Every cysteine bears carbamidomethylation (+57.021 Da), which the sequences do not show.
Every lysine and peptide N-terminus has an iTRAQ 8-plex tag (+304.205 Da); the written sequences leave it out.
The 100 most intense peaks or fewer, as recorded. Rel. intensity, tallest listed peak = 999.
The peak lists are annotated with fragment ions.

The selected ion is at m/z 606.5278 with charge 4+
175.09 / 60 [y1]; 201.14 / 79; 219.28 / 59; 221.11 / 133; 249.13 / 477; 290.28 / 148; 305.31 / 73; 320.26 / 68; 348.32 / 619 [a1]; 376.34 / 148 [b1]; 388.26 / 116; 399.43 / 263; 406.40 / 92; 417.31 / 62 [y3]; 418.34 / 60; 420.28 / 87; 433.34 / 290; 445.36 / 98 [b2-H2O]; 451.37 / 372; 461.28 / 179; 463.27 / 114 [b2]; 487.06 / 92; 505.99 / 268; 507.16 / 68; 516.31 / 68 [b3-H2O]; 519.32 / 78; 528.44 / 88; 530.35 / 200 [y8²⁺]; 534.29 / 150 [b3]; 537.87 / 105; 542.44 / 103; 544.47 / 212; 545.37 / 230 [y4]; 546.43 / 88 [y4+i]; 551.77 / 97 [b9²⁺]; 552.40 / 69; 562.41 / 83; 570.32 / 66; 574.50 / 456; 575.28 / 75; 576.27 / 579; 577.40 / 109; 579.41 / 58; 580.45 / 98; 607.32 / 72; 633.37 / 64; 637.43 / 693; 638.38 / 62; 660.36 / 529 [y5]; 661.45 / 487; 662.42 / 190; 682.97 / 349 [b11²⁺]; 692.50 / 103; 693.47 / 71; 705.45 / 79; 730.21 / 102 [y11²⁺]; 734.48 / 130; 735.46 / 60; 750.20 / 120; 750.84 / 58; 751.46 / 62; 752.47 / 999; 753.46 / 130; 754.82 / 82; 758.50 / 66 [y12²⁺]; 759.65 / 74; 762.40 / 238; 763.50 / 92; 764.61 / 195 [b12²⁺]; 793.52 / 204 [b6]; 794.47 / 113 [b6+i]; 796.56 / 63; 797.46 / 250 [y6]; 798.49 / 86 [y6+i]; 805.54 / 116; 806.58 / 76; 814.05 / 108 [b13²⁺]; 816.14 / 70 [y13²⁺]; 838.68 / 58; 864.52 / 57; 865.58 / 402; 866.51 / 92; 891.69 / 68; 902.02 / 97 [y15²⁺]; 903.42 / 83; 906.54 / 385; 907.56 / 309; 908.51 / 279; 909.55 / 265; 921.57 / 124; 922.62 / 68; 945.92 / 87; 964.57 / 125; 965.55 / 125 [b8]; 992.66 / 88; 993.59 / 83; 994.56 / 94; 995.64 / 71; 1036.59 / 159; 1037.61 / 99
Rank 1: ASASGDDGHFDYVHDQNQR, probability 0.99
Modified residues: only the fixed ones
Molecular formula: C94[13C]7H147N32[15N]O37
Bond coverage: 15 of 18
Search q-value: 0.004
Precursor neutral mass: 2422.082 Da
Residues whose order the peaks leave open: G5-D6, F10-D11, N17-Q18

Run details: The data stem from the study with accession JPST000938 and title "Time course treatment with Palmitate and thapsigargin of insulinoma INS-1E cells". The sample under study is from Rattus rattus. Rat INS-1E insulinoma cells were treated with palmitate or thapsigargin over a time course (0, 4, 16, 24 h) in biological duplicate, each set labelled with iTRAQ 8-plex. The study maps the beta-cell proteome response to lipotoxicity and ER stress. Sample details: material: INS-1E insulinoma cells; strain: INS-1E. Peptides were produced with trypsin as the protease. MS2 spectra: CID, acquired on LTQ Orbitrap Velos. Expect fragment mass errors of up to 0.5 m/z.